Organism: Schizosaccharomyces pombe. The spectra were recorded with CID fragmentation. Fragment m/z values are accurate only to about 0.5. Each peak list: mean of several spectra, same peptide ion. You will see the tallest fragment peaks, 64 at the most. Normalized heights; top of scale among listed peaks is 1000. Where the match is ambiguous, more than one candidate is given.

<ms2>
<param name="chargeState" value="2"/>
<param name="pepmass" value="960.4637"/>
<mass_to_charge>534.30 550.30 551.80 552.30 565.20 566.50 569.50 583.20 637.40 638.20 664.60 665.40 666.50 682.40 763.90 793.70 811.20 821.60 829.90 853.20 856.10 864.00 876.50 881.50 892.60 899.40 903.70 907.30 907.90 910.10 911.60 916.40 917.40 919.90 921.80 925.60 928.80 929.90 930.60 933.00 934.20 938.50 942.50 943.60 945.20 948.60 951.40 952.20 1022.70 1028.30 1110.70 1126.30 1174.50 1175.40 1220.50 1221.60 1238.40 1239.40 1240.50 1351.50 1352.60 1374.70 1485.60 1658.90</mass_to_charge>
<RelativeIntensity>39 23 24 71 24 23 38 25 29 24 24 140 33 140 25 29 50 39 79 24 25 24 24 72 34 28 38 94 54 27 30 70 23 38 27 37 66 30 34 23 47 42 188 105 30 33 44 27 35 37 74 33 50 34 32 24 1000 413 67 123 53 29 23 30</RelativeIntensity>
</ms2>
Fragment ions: 565.20 is y4 | 1028.30 is y8 | 1238.40 is y10 | 1351.50 is y11 | 682.40 is b6 | 892.60 is b8 | 1220.50 is y10-H2O | 552.30 is b5-NH3 | 665.40 is b6-NH3 | 666.50 is b6-NH3 isotope | 1221.60 is y10-H2O isotope | 1239.40 is y10 isotope | 1352.60 is y11 isotope
Best hit: VLENLLPLM[Oxidation]SNDENM[Oxidation]R (confidence 90%)
PTMs: oxidation on M9 and oxidation on M15 | Calculated mass: 1918.9128 Da | Bond coverage: 4 of 15 | Organism: Schizosaccharomyces pombe